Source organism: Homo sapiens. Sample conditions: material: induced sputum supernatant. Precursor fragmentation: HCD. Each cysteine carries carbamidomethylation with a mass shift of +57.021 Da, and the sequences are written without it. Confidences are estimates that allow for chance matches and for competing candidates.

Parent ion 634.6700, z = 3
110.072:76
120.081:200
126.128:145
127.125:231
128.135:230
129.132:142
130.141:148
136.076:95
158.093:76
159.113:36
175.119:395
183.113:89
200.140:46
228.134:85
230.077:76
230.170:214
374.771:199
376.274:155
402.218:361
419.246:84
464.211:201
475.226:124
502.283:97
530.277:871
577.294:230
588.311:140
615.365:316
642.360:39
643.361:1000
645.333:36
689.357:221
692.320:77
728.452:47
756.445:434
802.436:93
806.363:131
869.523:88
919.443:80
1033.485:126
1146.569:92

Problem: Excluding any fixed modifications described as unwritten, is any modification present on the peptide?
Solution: Yes, namely deamidation on N12.

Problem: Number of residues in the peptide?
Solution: 17 amino acid residues.

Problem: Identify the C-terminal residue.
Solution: Arginine, R.

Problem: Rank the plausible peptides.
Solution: TKGDQLILNLNN[Deamidated]ISSDR (prob. 98%)

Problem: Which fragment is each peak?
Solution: 175.119 (y1) | 464.211 (y4) | 577.294 (y5) | 692.320 (y6) | 806.363 (y7) | 919.443 (y8) | 1033.485 (y9) | 1146.569 (y10) | 869.523 (b8) | 158.093 (y1-NH3)

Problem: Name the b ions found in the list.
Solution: b8.

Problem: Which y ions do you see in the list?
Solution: y1, y4, y5, y6, y7, y8, y9 and y10.